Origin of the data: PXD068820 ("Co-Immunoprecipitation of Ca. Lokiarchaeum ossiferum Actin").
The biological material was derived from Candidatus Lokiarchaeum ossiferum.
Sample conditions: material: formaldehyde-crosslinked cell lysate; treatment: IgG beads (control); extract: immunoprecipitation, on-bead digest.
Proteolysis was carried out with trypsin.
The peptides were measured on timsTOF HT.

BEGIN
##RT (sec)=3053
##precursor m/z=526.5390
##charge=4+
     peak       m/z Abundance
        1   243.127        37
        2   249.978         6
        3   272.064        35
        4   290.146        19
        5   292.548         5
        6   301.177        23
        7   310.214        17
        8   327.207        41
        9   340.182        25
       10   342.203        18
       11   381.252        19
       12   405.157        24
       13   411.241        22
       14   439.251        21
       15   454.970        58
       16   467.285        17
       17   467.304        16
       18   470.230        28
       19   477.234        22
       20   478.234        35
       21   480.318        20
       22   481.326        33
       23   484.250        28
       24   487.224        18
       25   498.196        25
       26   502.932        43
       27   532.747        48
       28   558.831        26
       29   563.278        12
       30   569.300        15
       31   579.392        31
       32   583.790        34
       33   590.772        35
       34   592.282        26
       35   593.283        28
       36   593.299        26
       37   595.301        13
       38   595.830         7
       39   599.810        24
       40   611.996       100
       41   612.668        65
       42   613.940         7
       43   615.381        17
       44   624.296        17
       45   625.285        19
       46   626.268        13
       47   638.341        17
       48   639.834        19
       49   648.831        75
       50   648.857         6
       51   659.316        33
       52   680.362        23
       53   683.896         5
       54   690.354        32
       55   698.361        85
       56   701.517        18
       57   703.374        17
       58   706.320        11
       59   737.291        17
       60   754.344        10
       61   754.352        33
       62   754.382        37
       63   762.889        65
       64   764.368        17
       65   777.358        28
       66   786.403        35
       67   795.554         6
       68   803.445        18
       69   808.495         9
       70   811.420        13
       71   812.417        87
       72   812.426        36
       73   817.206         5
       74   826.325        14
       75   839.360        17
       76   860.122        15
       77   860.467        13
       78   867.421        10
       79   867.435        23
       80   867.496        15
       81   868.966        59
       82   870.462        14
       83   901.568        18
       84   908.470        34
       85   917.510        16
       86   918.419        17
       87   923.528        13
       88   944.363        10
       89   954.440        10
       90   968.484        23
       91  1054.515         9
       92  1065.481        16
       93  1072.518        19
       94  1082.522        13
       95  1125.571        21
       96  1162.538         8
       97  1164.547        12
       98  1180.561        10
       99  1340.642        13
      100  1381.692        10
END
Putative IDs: {"LGVPLVEVITDHRDVDTPK": "almost certain"}
Mods: none
Error: -4.9 ppm
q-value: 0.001
Source protein: Glutamyl-tRNA(Gln) amidotransferase subunit E (gatE, A0ABY6HRA0)
Location: 191-209
Organism: Candidatus Lokiarchaeum
Observed mass: 2102.127 Da
Peak annotations:
310.21 → int VPL
327.21 → y3-H2O
342.20 → int LVE
480.32 → b5
484.25 → y8++
579.39 → b6
592.28 → y10++
612.00 → y16+++
639.83 → y11-H2O++
648.83 → y11++
698.36 → y12++
754.38 → y13-NH3++
762.89 → y13++
812.42 → y14++
812.43 → y7-H2O
868.97 → y15++
908.47 → y16-H2O++
1065.48 → y9-NH3
1082.52 → y9